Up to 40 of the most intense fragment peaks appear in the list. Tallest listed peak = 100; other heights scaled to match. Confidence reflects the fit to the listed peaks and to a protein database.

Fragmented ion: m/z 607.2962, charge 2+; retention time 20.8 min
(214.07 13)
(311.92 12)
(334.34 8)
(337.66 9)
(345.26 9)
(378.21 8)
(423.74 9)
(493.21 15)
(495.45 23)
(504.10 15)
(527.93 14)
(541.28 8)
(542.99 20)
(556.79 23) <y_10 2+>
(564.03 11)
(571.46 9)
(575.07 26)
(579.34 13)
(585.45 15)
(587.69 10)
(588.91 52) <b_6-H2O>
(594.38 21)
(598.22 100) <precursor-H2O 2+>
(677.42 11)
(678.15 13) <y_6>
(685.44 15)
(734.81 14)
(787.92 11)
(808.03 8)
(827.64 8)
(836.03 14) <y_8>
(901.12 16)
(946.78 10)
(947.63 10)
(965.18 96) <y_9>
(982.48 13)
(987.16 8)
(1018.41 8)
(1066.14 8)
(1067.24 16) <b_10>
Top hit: TM(+15.99)EGTAM(+15.99)SLLK
Probability: 98%
Modifications: oxidation on M2 and oxidation on M7 | Formula: C49H88N12O19S2 | Calculated monoisotopic mass: 1212.5730 Da | Mass error: +4.0 ppm | Bonds covered: 5 of 10 | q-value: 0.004 | Protein: Phosphate acyltransferase (plsX, A0A2T5IAE9) | Protein positions: 239-249 | Protein's organism: Trichococcus patagoniensis

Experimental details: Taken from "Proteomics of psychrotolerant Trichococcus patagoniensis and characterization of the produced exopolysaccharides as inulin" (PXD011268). Sample from Trichococcus patagoniensis. Recorded for this sample: strain: DSM 18806T; material: cells; treatment: growth at 0 °C; extract: French press lysate, in-gel tryptic digest; fraction: gel slice c. Proteins were cut into peptides with trypsin. Which instrument and fragmentation? LTQ Orbitrap and CID. Fragments were measured at unit resolution, so match them within 0.5 m/z.